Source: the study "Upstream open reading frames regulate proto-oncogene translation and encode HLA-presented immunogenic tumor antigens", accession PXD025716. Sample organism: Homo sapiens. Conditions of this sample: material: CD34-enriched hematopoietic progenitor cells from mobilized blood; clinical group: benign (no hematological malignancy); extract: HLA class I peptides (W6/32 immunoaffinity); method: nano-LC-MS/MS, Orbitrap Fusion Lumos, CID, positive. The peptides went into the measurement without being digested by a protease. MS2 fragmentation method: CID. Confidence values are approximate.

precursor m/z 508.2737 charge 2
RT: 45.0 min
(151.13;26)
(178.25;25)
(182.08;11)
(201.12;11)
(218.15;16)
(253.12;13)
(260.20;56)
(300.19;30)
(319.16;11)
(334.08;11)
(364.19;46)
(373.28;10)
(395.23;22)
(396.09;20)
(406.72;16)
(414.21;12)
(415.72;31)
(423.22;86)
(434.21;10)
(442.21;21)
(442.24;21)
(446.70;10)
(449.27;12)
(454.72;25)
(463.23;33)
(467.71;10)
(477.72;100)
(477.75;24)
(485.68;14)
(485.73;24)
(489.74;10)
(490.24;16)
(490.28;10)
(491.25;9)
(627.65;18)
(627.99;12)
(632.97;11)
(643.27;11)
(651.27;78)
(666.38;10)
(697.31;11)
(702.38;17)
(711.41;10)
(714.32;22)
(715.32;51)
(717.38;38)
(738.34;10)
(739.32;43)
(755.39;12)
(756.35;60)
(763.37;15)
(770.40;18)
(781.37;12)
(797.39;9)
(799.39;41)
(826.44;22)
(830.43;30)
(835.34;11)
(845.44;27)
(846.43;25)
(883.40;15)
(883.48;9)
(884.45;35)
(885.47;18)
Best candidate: GLQDNDIKL (confident, 99%)
Mods: none; Chemical formula: C43H74N12O16; Error: -1.7 ppm; Share of listed intensity explained: 27%; Protein match: Ubiquitin carboxyl-terminal hydrolase 13 (USP13, Q92995); Organism: Homo sapiens
Assigned peaks:
(151.13;26) = ?
(178.25;25) = ?
(182.08;11) = ?
(201.12;11) = ?
(218.15;16) = ?
(253.12;13) = ?
(260.20;56) = y2+
(300.19;30) = ?
(319.16;11) = ?
(334.08;11) = ?
(364.19;46) = ?
(373.28;10) = y3+
(395.23;22) = ?
(396.09;20) = ?
(406.72;16) = ?
(414.21;12) = y7-H2O++
(415.72;31) = ?
(423.22;86) = y7++
(434.21;10) = b8-NH3++
(442.21;21) = ?
(442.24;21) = ?
(446.70;10) = ?
(449.27;12) = ?
(454.72;25) = ?
(463.23;33) = ?
(467.71;10) = ?
(477.72;100) = ?
(477.75;24) = ?
(485.68;14) = ?
(485.73;24) = ?
(489.74;10) = ?
(490.24;16) = ?
(490.28;10) = ?
(491.25;9) = ?
(627.65;18) = ?
(627.99;12) = ?
(632.97;11) = ?
(643.27;11) = b6+
(651.27;78) = ?
(666.38;10) = ?
(697.31;11) = ?
(702.38;17) = ?
(711.41;10) = ?
(714.32;22) = ?
(715.32;51) = ?
(717.38;38) = y6+
(738.34;10) = b7-H2O+
(739.32;43) = b7-NH3+
(755.39;12) = ?
(756.35;60) = b7+
(763.37;15) = ?
(770.40;18) = ?
(781.37;12) = ?
(797.39;9) = ?
(799.39;41) = ?
(826.44;22) = ?
(830.43;30) = ?
(835.34;11) = ?
(845.44;27) = y7+
(846.43;25) = ?
(883.40;15) = ?
(883.48;9) = ?
(884.45;35) = b8+
(885.47;18) = ?